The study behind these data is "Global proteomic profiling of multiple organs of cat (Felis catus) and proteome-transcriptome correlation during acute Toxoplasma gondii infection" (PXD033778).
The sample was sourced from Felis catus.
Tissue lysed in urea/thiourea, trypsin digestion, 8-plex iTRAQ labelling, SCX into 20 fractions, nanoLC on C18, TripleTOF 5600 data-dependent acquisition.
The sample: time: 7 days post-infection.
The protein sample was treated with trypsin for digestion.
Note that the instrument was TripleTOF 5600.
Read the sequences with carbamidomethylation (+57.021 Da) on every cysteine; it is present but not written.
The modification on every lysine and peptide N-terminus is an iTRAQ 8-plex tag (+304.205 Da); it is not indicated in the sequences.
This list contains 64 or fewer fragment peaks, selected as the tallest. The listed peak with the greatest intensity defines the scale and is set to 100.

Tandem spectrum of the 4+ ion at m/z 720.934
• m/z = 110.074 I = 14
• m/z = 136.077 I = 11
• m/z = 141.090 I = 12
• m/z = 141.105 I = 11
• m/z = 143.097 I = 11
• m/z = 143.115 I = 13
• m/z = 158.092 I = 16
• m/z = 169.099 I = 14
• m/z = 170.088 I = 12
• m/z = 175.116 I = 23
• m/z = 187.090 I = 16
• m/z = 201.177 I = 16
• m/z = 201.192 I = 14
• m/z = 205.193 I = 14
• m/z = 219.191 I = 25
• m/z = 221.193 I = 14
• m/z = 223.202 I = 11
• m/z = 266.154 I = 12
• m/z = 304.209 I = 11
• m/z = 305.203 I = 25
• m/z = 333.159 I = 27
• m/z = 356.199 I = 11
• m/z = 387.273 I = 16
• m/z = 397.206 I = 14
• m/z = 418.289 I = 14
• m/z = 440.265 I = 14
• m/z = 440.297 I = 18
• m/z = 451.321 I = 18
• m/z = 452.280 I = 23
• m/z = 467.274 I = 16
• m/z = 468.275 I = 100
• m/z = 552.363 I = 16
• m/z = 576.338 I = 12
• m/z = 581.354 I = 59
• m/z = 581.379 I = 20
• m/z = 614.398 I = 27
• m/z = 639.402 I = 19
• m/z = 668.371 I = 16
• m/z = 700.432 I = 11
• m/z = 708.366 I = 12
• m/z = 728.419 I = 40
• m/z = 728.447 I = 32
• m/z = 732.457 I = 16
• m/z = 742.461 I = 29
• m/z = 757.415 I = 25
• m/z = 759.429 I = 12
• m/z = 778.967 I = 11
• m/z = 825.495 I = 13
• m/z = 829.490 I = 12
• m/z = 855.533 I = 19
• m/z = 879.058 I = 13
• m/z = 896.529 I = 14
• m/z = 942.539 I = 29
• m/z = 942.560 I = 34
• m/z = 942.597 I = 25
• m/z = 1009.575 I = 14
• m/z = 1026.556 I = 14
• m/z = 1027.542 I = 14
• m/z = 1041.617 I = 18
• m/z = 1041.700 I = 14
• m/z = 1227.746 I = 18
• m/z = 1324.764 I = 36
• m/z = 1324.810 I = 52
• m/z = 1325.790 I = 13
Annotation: 175.12 -> y1+ +R; 387.27 -> y3+ +IV; 614.40 -> y5+ +NL; 742.46 -> y6+ +Q; 855.53 -> y7+ +L; 942.56 -> y8+ +S; 1227.75 -> y11+ +SVV; 1324.81 -> y12+ +P; 879.06 -> y13++ +K; 468.28 -> b1+ +Y; 581.35 -> b2+ +I; 728.42 -> b3+ +F; 825.50 -> b4+ +P; 896.53 -> b5+ +A; 778.97 -> b8++ +LDK; 158.09 -> y1-NH3+; 700.43 -> a3+; 397.21 -> PALD internal; 732.46 -> ALDK internal; 136.08 -> immonium Y
Matches:
1. YIFPALDKPSVVSLQNLIVR [secure]
Formula: C121[13C]14H222N32[15N]2O34 | Calculated monoisotopic mass: 2879.7098 Da | Share of listed intensity explained: 42% | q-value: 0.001 | Protein: Rho guanine nucleotide exchange factor 2 (ARHGEF2, A0ABI7XCH7) | Residues whose order the peaks leave open: L6-D7, S10-V12, N16-L17, I18-V19